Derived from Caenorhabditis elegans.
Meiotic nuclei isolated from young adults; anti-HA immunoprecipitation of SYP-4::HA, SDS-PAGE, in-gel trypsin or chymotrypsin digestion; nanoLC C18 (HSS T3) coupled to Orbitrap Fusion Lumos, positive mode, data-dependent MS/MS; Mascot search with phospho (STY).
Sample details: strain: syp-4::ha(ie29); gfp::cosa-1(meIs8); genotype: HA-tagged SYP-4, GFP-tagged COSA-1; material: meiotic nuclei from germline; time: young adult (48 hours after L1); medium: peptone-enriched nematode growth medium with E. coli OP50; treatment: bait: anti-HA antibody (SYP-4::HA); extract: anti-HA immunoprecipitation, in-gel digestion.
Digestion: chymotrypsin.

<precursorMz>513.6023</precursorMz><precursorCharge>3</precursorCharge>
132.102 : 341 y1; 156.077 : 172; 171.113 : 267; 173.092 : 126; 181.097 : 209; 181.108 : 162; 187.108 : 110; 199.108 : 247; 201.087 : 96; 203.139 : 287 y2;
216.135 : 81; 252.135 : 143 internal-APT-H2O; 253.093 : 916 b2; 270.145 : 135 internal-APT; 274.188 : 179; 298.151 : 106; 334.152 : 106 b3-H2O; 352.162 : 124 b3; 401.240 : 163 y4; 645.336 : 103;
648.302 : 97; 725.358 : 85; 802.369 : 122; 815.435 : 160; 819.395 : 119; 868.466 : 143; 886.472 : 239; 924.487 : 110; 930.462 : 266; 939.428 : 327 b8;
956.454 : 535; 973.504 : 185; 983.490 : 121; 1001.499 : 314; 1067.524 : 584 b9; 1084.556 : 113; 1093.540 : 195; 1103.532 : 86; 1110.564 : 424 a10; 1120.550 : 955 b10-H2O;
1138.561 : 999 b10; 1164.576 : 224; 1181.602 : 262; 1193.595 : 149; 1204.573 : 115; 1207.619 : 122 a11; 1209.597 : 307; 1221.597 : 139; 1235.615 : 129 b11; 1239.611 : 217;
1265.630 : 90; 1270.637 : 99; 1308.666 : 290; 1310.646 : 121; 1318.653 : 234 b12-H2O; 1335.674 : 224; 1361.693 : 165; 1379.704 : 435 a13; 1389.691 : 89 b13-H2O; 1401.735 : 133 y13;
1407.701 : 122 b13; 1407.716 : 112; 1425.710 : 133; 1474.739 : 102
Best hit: HDVNTRSEKAPTAL
P(correct): 99%
Modifications: none
Elemental formula: C64H107N21O23
Monoisotopic mass: 1537.7849 Da
Precursor mass error: +0.1 ppm
Share of listed intensity explained: 47%
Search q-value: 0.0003
From protein: Nicalin (nra-2, A5JYX8)
Residues: 151-164
Precursor neutral mass: 1537.785 Da
Order not fixed by the main ion series: N4-E8